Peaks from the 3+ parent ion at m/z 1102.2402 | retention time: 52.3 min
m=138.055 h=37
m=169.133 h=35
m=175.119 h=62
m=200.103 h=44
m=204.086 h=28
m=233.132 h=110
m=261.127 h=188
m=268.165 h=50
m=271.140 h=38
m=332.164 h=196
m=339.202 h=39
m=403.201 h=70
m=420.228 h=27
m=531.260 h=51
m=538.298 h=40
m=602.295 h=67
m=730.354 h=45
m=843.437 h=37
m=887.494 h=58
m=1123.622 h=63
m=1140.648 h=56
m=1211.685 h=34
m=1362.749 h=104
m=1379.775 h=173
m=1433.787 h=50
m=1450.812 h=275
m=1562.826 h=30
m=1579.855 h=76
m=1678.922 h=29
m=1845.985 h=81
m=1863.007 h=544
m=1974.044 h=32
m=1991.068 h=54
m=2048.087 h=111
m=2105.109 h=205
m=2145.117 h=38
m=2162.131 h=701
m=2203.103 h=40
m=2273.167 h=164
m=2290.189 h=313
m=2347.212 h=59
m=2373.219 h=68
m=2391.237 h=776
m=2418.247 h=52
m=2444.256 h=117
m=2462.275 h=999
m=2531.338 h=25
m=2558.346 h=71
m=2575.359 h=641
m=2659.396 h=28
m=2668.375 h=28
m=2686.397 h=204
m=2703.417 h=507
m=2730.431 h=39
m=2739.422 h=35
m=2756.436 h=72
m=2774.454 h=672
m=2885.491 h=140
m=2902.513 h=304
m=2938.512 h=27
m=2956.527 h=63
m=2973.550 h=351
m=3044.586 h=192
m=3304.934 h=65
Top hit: M[+15.9949]LAAQAQLATQGGGQPSVEAPAAPRPTATQLTR
Certainty: 99%
PTMs: oxidation on M1
Elemental formula: C139H234N44O47S
Monoisotopic mass: 3303.6994 Da
Mass error: -0.2 ppm
Bond coverage: 22 of 32
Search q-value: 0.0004
Species: Rattus norvegicus
Assigned peaks: 175.12 is y1; 887.49 is y8; 1140.65 is y10; 1211.69 is y11; 1379.78 is y13; 1450.81 is y14; 1579.86 is y15; 1678.92 is y16; 1863.01 is y18; 1991.07 is y19; 2048.09 is y20; 2105.11 is y21; 2162.13 is y22; 2290.19 is y23; 2391.24 is y24; 2462.28 is y25; 2575.36 is y26; 2703.42 is y27; 2774.45 is y28; 2902.51 is y29; 2973.55 is y30; 3044.59 is y31; 261.13 is b2; 332.16 is b3; 403.20 is b4; 531.26 is b5; 602.30 is b6; 730.35 is b7; 843.44 is b8; 1123.62 is y10-NH3; 1362.75 is y13-NH3; 1433.79 is y14-NH3; 1562.83 is y15-NH3; 1845.99 is y18-NH3; 1974.04 is y19-NH3; 2145.12 is y22-NH3; 2273.17 is y23-NH3; 2373.22 is y24-H2O; 2444.26 is y25-H2O; 2558.35 is y26-NH3; 2686.40 is y27-NH3; 2756.44 is y28-H2O; 2885.49 is y29-NH3; 2956.53 is y30-NH3; 268.17 is b3-CH4SO; 339.20 is b4-CH4SO; 538.30 is b6-CH4SO; 233.13 is a2; 200.10 is AQ internal; 271.14 is AAQ internal

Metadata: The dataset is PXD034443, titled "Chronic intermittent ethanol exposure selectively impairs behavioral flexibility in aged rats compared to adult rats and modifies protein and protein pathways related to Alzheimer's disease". The biological source of the sample is Rattus norvegicus. Conditions of this sample: material: hippocampus; time: young adult (8 weeks old at start); tmt mix: ethanol gavage and water gavage rats; fraction: 18. Proteolysis was carried out with trypsin. Data acquired on Q Exactive HF.